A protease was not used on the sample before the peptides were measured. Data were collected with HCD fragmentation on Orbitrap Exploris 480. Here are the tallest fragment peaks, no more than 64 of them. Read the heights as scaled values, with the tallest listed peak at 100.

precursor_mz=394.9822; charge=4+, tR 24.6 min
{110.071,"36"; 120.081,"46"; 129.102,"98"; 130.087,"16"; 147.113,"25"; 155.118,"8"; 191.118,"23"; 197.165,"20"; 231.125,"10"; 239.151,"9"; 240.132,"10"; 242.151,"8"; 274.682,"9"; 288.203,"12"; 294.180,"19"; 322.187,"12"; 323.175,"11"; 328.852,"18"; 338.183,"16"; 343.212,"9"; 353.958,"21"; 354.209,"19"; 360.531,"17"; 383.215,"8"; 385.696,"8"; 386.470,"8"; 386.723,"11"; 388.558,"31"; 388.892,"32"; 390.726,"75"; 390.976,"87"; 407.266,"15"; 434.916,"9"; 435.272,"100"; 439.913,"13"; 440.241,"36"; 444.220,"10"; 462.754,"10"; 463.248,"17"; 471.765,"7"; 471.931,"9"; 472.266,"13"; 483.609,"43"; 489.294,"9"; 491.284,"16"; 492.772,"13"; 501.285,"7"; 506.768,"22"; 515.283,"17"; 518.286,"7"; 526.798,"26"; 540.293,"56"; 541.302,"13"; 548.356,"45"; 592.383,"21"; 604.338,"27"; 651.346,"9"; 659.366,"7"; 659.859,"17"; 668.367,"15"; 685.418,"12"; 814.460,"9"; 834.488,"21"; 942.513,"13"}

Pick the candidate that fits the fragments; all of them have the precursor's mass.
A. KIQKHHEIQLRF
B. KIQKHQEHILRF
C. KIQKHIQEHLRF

Answer: B

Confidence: 99%
Peak identities:
mz,ion
435.272,y3
390.976,prec-17^4 M+1
390.726,prec-17^4
540.293,y8^2
120.081,imm F
548.356,y4
483.609,y11^3
110.071,imm H
604.338,y9^2
506.768,b8-17^2
659.859,y10-17^2
463.248,y7-17^2
360.531,y8^3
515.283,b8^2
668.367,y10^2
942.513,y7
685.418,y5
322.187,y2
462.754,y7-18^2
343.212,y5^2
814.460,y6
274.682,y4^2
242.151,internal-IQ
659.366,y10-18^2
471.765,y7^2